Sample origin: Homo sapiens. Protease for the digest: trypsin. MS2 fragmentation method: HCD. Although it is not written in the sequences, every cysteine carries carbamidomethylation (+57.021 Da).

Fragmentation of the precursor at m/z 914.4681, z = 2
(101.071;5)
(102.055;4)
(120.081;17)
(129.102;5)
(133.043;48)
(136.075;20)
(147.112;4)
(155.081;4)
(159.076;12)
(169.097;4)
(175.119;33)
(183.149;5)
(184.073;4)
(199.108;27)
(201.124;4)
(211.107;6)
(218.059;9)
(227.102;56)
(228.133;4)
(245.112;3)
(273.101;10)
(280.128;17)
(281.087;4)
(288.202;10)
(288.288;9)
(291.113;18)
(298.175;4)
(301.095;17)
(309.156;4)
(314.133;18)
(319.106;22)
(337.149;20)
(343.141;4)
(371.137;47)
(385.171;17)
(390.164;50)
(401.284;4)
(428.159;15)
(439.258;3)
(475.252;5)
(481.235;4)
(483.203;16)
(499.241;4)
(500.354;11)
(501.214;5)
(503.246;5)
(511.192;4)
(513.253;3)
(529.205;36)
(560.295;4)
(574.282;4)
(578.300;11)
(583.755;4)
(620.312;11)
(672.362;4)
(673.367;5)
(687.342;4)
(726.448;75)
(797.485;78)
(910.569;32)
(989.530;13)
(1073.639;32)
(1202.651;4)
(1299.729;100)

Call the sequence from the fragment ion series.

Charge 2+ and m/z 914.4681 put the neutral mass of the precursor at 1826.922 Da.

The y ions, taken from the C-terminus, build up from water plus a proton (19.018):
y1 175.119: +156.101 = R
y2 288.202: +113.083 = L/I
y3 401.284: +113.082 = L/I
y4 500.354: +99.070 = V
y6 726.448: +226.094 = a gap that may be E + P (this step gives no order)
y7 797.485: +71.037 = A
y8 910.569: +113.084 = L/I
y9 1073.639: +163.070 = Y
y11 1299.729: +226.090 = a gap that may be E + P (this step gives no order)
From the last y ion to the intact peptide (MH+): 528.20 = unidentified residues

b series, N-terminal residue first, counted from a proton (1.007):
b 211.107: +210.100 = unidentified residues
b 371.137: +160.030 = C(+57.02)
b 428.159: +57.022 = G
b 529.205: +101.046 = T

So far the sequence reads (210.100 Da)CGT(226.090 Da)YLA(226.094 Da)VLLR, with masses in place of the unread parts. L is written for L/I.

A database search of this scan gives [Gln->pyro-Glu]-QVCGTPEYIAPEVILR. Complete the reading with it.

Gap 210.100 -> [Gln->pyro-Glu]-QV (210.100)
Gap 226.090 -> PE (226.095)
Gap 226.094 -> PE (226.095)
Calculated mass 1826.924 Da; observed 1826.922 Da.

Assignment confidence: 99%
Assigned peaks:
ion	m/z
Imm-Q	101.071
Imm-E	102.055
Imm-C(cam)	133.043
Imm-Y	136.075
internal GT	159.076
internal AP	169.097
y1	175.119
internal TP	199.108
b2	211.107
internal CG	218.059
internal PE	227.102
y2	288.202
internal CGT-H2O	301.095
internal CGT	319.106
a3	343.141
b3	371.137
internal GTPE	385.171
internal PEY	390.164
y3	401.284
b4	428.159
y4	500.354
a5	501.214
internal PEYI	503.246
b5-H2O	511.192
b5	529.205
internal PEYIA	574.282
y6	726.448
y7	797.485
y8	910.569
y9	1073.639
y11	1299.729